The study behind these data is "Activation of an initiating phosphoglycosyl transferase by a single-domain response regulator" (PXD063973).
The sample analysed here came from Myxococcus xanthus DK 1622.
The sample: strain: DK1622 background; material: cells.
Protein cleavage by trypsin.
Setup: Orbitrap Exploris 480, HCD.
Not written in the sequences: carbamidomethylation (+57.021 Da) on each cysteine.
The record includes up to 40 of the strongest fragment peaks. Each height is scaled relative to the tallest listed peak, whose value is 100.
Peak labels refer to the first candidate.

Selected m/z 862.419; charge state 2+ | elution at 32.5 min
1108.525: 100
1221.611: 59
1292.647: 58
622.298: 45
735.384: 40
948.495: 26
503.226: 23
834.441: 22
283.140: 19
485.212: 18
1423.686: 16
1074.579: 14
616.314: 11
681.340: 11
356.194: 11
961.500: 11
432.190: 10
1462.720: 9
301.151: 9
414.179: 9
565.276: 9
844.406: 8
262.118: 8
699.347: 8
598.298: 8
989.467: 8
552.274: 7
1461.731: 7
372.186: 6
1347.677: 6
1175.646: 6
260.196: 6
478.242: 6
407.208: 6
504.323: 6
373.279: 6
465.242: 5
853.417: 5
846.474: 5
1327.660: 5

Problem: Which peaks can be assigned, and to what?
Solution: 407.208 [y3] | 478.242 [y4] | 565.276 [y5] | 622.298 [y6] | 735.384 [y7] | 948.495 [y9] | 1108.525 [y10] | 1221.611 [y11] | 1292.647 [y12] | 1423.686 [y13] | 301.151 [b4] | 432.190 [b5] | 503.226 [b6] | 616.314 [b7] | 283.140 [b4-H2O] | 414.179 [b5-H2O] | 598.298 [b7-H2O] | 853.417 [prec-H2O++]

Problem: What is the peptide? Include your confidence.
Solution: GATAMAICNVIGSAMTR - high

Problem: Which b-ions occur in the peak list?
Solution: b4, b5, b6 and b7.

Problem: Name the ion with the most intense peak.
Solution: The ion observed at m/z 1108.525 is y10. It represents the last 10 residues (CNVIGSAMTR), charge 1+.